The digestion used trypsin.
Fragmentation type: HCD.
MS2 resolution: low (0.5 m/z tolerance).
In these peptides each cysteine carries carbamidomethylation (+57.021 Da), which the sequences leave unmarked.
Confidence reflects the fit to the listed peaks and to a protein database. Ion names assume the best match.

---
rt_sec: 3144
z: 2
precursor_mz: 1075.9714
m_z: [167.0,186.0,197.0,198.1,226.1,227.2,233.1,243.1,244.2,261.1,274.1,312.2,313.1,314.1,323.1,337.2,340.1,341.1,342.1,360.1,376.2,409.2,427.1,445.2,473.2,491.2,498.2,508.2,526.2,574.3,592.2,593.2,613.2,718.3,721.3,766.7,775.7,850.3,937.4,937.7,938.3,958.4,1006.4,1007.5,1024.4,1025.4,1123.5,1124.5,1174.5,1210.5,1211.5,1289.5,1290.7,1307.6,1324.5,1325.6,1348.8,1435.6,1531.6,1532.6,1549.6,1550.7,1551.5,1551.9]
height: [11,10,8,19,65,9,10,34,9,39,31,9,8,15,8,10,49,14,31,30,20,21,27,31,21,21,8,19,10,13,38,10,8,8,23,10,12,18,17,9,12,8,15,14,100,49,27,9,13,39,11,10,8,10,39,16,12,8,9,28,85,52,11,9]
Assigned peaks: y2 +NK at 261.1, y3 +D at 376.2, y4 +D at 491.2, y5 +T at 592.2, y6 +E at 721.3, y7 +E at 850.3, y8 +S at 937.4, y9 +S at 1024.4, y10 +V at 1123.5, y11 +S at 1210.5, y12 +N at 1324.5, y14 +PQ at 1549.6, b3 +[Gln->pyro-Glu]-QTF at 360.1, b4 +L at 473.2, y2-H2O at 243.1, y9-H2O at 1006.4, y12-NH3 at 1307.6, y13-NH3 at 1435.6, y14-NH3 at 1532.6, b3-H2O at 342.1, a4 at 445.2, a5 or y5-H2O at 574.3, y5 isotope at 593.2, y9 isotope at 1025.4, y10 isotope at 1124.5, y11 isotope at 1211.5, y12 isotope at 1325.6, y14 isotope at 1550.7
Assignment: [Gln->pyro-Glu]-QTFLEPQNSVSSEETDDNK, probability 0.99
Modified residues: cyclisation to pyroglutamate on the N-terminus | Precursor error: -0.2 ppm | Neutral mass: 2149.928 Da